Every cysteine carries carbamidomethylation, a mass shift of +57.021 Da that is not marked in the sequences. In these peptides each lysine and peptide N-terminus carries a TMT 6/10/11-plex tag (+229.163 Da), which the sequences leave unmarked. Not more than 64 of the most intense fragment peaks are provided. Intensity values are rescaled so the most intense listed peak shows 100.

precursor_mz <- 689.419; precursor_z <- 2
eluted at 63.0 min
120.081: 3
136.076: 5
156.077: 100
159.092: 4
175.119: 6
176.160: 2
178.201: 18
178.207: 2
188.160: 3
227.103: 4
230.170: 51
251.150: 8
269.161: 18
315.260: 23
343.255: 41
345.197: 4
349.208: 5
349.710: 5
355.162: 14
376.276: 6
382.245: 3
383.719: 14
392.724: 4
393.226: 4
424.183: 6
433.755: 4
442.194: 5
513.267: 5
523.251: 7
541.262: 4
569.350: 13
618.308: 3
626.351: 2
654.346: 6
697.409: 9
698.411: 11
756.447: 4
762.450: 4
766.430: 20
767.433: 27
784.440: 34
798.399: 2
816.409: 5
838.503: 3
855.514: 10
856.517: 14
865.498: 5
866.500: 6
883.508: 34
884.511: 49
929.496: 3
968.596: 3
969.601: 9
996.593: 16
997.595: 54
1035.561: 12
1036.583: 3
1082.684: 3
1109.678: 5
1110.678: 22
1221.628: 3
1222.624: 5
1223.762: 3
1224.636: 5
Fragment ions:
  156.08 y1 +H
  269.16 y2 +L
  382.25 y3 +L
  343.26 b1 +I
  569.35 b3 +PE
  697.41 b4 +Q
  784.44 b5 +S
  883.51 b6 +V
  996.59 b7 +L
  1109.68 b8 +L
  251.15 y2-H2O
  766.43 b5-H2O
  865.50 b6-H2O
  315.26 a1
  756.45 a5
  855.51 a6
  968.60 a7
  227.10 internal PE
  355.16 internal PEQ
  442.19 internal PEQS
  541.26 internal PEQSV
  654.35 internal PEQSVL
  230.17 whole tag
ID: IPEQSVLLLH (prob. 99%)
PTMs: only the fixed ones
Theoretical neutral mass: 1376.8230 Da
Matched intensity: 55%
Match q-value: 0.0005
Neutral mass: 1376.823 Da

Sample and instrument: The sample was sourced from Mus musculus. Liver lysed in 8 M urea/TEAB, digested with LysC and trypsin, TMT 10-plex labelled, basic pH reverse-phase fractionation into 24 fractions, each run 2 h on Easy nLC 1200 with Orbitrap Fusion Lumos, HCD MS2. Sample conditions: run type: fraction series; material: liver; genotype: Hlcs floxed; time: 24 h fasted; tmt mix: eGFP-injected control and iCre-injected Hlcs liver knockout; fraction: 6. Enzymatic digestion was performed using trypsin. Fragmentation was carried out by HCD, with Orbitrap Fusion Lumos as the instrument.